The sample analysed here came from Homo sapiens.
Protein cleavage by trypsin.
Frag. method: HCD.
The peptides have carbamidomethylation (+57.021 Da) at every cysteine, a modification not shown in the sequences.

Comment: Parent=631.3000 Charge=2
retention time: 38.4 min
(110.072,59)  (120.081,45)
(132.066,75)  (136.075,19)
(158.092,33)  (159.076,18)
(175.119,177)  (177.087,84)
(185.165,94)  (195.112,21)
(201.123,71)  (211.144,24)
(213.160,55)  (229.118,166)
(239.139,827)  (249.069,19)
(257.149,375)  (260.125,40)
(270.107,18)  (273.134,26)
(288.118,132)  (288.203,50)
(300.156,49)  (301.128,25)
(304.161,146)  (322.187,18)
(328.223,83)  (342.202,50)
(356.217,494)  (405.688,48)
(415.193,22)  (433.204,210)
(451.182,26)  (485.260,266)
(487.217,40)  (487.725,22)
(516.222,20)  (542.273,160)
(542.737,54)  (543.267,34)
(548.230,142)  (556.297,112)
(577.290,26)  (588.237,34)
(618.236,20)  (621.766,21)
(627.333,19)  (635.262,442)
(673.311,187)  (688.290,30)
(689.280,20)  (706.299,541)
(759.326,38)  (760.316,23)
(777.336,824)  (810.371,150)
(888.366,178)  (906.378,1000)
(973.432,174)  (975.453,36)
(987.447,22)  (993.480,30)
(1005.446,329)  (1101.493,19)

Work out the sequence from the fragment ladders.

The precursor ion (m/z 631.3000, charge 2+) has a neutral mass of 1260.585 Da.

The y ladder begins at 19.018 (water plus a proton) and is read from the C-terminus:
y1 175.119: +156.101 = R
y2 304.161: +129.042 = E
y3 433.204: +129.043 = E
y4 548.230: +115.026 = D
y5 635.262: +87.032 = S
y6 706.299: +71.037 = A
y7 777.336: +71.037 = A
y8 906.378: +129.042 = E
y9 1005.446: +99.068 = V
Intact peptide (MH+) less the final y ion: 256.15 = a gap that fits K + Q (order open)

b series from the N-terminal end, starting value H+ (1.007):
b2 257.149: +256.142 = a gap that fits K + Q (order open)
b3 356.217: +99.068 = V
b4 485.260: +129.043 = E
b5 556.297: +71.037 = A
b6 627.333: +71.036 = A

Reading, N- to C-terminus: <256.142>VEAASDEER (unresolved stretches are given as masses).

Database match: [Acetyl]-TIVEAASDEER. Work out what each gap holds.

256.142 Da is [Acetyl]-TI, whose residues add up to 256.142.
Its calculated mass is 1260.583 Da, and the precursor gives 1260.585.

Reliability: firm, 99%
Matched peaks: 175.12 y1; 304.16 y2; 433.20 y3; 548.23 y4; 635.26 y5; 706.30 y6; 777.34 y7; 906.38 y8; 1005.45 y9; 257.15 b2; 356.22 b3; 485.26 b4; 556.30 b5; 627.33 b6; 158.09 y1-NH3; 415.19 y3-H2O; 618.24 y5-NH3; 688.29 y6-H2O; 759.33 y7-H2O; 760.32 y7-NH3; 888.37 y8-H2O; 239.14 b2-H2O; 328.22 a3; 159.08 internal AS; 185.17 internal IV-CO; 201.12 internal VE-CO; 213.16 internal IV; 229.12 internal VE; 300.16 internal VEA; 342.20 internal IVE